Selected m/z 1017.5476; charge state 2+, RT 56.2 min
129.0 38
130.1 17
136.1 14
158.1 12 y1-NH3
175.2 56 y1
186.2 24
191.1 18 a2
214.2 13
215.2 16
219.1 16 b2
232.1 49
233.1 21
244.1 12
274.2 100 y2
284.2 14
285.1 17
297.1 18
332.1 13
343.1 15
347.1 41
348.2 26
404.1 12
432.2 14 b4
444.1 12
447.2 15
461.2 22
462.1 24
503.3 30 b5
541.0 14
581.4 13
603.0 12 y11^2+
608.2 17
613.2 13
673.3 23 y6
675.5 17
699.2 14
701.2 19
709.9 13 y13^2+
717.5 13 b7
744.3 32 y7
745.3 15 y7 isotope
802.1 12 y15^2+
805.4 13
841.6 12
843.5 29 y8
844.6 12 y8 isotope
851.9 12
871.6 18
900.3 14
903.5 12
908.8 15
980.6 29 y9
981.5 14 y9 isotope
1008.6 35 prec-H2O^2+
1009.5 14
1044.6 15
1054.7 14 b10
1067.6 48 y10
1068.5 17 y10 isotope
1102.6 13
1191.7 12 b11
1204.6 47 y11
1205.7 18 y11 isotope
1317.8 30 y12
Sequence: AFVNALTLHSHVANIGDVR 99%
Calculated mass: 2033.0807 Da; Bonds covered: 13 of 18; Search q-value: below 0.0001; Source protein: O-acetylhomoserine sulfhydrylase (MSMEG_1652, A0QSZ1); Residues the ladder does not order: A1-F2, V3-N4, N14-D17

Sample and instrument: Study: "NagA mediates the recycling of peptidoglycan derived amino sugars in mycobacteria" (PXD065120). The sample is from Mycolicibacterium smegmatis. The digestion used trypsin. The spectra were recorded on Orbitrap Fusion. Expect fragment mass errors of up to 0.5 m/z.